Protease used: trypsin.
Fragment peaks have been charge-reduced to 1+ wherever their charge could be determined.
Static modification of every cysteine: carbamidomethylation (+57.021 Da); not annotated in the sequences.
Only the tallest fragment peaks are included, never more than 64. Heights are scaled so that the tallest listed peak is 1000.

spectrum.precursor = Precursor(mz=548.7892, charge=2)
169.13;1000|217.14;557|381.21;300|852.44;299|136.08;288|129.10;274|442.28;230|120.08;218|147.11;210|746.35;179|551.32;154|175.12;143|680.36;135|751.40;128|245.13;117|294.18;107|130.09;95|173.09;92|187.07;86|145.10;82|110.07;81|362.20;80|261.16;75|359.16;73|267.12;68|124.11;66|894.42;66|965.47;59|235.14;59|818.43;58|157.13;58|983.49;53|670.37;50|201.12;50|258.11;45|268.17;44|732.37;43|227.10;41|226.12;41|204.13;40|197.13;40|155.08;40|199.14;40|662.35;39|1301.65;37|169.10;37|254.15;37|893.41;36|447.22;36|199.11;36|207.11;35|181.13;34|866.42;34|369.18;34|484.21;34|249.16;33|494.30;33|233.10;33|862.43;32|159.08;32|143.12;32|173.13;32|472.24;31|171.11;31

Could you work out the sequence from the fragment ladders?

Precursor m/z 548.7892 at 2+ works out to 1095.564 Da neutral mass.

The y ladder begins at 19.018 (water plus a proton) and is read from the C-terminus:
y1 147.11: +128.09 = K
y2 294.18: +147.07 = F
y3 381.21: +87.03 = S
y4 494.30: +113.09 = L/I
y5 551.32: +57.02 = G
y6 680.36: +129.04 = E
y7 751.40: +71.04 = A
y8 852.44: +101.04 = T
y9 983.49: +131.05 = M
Intact peptide (MH+) less the final y ion: 113.08 = L/I

The peptide in the match is LMTAEGISFK, at 1095.563 Da by calculation. Telling L from I takes more than these masses.

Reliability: 99%
What each peak is:
| m/z | ion |
|---|---|
| 120.08 | F immonium |
| 129.10 | y1-H2O |
| 130.09 | y1-NH3 |
| 147.11 | y1 |
| 217.14 | a2 |
| 245.13 | b2 |
| 258.11 | int. AEG |
| 294.18 | y2 |
| 359.16 | int. TAEG |
| 381.21 | y3 |
| 494.30 | y4 |
| 551.32 | y5 |
| 662.35 | y6-H2O |
| 680.36 | y6 |
| 751.40 | y7 |
| 852.44 | y8 |
| 965.47 | y9-H2O |
| 983.49 | y9 |